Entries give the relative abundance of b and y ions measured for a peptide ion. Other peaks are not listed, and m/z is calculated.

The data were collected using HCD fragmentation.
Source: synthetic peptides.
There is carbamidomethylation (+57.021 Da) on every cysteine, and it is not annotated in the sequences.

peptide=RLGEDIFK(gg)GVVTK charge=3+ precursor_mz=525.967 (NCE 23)
147.113|14.00 y1
248.160|18.99 y2
286.145|2.00 b5^2
342.687|2.00 b6^2
347.229|14.00 y3
373.232|20.00 y6^2
416.222|6.00 b7^2
446.297|3.00 y4
446.766|37.01 y7^2
456.257|3.00 b4
503.319|100.00 y5
537.291|31.01 b8^2
565.801|3.00 b9^2
571.283|60.01 b5
615.336|21.00 b10^2
664.870|18.99 b11^2
684.367|56.98 b6
715.394|16.00 b12^2
745.457|33.01 y6
831.436|30.00 b7
892.525|22.00 y7

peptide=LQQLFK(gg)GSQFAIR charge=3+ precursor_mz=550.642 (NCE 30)
175.119|17.00 y1
242.150|52.98 b2
253.658|2.00 y4^2
288.203|7.00 y2
359.240|20.00 y3
370.208|23.00 b3
483.293|9.00 b4
506.309|50.00 y4
510.783|26.00 y8^2
584.317|33.01 y9^2
630.361|8.00 b5
634.367|22.00 y5
640.859|13.00 y10^2
646.343|2.00 b10^2
704.888|11.00 y11^2
721.399|21.00 y6
768.918|11.00 y12^2
778.421|100.00 y7
1020.559|13.00 y8
1167.627|11.00 y9

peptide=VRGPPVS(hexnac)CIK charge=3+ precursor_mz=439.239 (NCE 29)
147.113|100.00 y1
205.629|18.99 b4^2
254.156|60.01 b5^2
256.177|29.00 b2
260.197|48.00 y2
303.690|18.01 b6^2
313.198|20.00 b3
410.251|15.00 b4
420.228|33.01 y3
606.372|62.01 b6

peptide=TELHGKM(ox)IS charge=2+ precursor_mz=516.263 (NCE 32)
106.050|5.00 y1
110.071|28.00 immonium H
219.134|16.00 y2
231.098|100.00 b2
344.182|13.00 b3
344.676|32.01 y6^2
366.169|5.00 y3
401.218|33.01 y7^2
407.200|28.00 b7^2
463.742|25.00 b8^2
465.739|8.00 y8^2
481.241|20.00 b4
494.264|7.00 y4
538.262|8.00 b5
551.286|37.01 y5
666.357|56.98 b6
688.345|46.00 y6
801.429|23.00 y7
813.392|20.00 b7

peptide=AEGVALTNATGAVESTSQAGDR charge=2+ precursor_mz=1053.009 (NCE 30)
175.119|13.00 y1
201.087|4.00 b2
258.108|23.00 b3
290.146|3.00 y2
347.167|18.01 y3
357.177|23.00 b4
418.204|16.00 y4
428.214|26.00 b5
541.298|20.00 b6
546.263|4.00 y5
633.295|20.00 y6
642.346|9.00 b7
734.343|14.00 y7
756.389|5.00 b8
821.375|56.98 y8
827.426|18.99 b9
839.406|4.00 y17^2
928.473|4.00 b10
950.417|73.00 y9
1049.486|56.98 y10
1056.532|5.00 b12
1120.523|24.00 y11
1177.544|98.00 y12
1278.592|100.00 y13
1349.629|50.00 y14
1463.672|54.98 y15
1564.720|79.00 y16
1677.804|18.01 y17
1748.841|16.00 y18

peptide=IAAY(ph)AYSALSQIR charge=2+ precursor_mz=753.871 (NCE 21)
175.119|23.00 y1
185.128|15.00 b2
256.166|13.00 b3
288.203|22.00 y2
416.262|11.00 y3
499.195|18.99 b4
503.294|47.00 y4
570.232|29.00 b5
616.378|30.00 y5
661.811|100.00 y11^2
687.415|24.00 y6
697.329|29.00 y12^2
733.296|29.00 b6
774.447|52.00 y7
820.328|16.00 b7
891.365|22.00 b8
937.510|42.99 y8
1004.449|31.01 b9
1008.547|35.01 y9
1091.481|5.00 b10
1219.539|13.00 b11
1251.577|18.99 y10
1322.614|11.00 y11
1332.624|20.00 b12

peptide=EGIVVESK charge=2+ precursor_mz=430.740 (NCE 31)
147.113|18.99 y1
187.071|17.00 b2
234.145|100.00 y2
281.166|4.00 y5^2
300.155|6.00 b3
363.187|46.00 y3
399.224|1.00 b4
462.256|100.00 y4
561.324|79.98 y5
674.408|8.00 y6
731.430|6.00 y7